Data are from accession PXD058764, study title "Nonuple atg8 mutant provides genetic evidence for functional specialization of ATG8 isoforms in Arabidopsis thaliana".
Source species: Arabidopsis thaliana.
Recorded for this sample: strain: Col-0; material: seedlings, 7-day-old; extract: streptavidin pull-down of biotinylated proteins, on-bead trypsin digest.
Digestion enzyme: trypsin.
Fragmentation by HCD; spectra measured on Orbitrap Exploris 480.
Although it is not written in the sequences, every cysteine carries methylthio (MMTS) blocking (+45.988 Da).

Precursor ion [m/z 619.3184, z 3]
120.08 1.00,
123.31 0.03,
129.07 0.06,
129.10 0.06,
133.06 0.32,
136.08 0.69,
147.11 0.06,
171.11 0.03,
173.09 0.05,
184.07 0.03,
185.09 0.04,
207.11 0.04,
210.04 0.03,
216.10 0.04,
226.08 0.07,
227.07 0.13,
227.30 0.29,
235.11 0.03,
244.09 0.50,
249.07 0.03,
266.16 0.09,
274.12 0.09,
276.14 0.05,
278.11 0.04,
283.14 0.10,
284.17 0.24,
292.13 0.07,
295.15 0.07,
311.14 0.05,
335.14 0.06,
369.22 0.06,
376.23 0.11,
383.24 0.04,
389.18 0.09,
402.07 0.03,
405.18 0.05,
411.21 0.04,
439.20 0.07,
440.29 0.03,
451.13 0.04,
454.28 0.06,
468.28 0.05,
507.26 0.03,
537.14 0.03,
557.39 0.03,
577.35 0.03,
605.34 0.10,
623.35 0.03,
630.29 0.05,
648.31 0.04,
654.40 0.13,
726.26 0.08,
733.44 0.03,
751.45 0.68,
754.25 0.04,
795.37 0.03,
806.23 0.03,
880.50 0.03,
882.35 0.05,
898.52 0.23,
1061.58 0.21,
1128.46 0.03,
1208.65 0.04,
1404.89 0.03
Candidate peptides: {"DQIGSFFYFPSLAVHK": 0.99}
Mods: none | Calculated mass: 1854.9305 Da | Mass error: +1.6 ppm | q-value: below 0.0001 | Neutral mass: 1854.933 Da | Order taken from the database: D1-Q2, I3-F6, S11-L12
Fragment annotation:
120.08 → immonium F
129.10 → y1-H2O
136.08 → immonium Y
147.11 → y1
171.11 → int(IG)
185.09 → int(PS)
207.11 → int(SF-CO)
216.10 → a2
226.08 → b2-H2O
227.07 → b2-NH3
235.11 → int(SF)
244.09 → b2
266.16 → y2-H2O
274.12 → int(GSF-H2O)
283.14 → int(FY-CO)
284.17 → y2
292.13 → int(GSF)
295.15 → int(FF)
311.14 → int(FY)
369.22 → int(PSLA)
376.23 → y7^2
383.24 → y3
439.20 → int(GSFF)
454.28 → y4
468.28 → int(PSLAV)
605.34 → int(PSLAVH)
630.29 → b6-H2O
648.31 → b6
654.40 → y6
733.44 → y7-H2O
751.45 → y7
795.37 → b7
880.50 → y8-H2O
898.52 → y8
1061.58 → y9
1208.65 → y10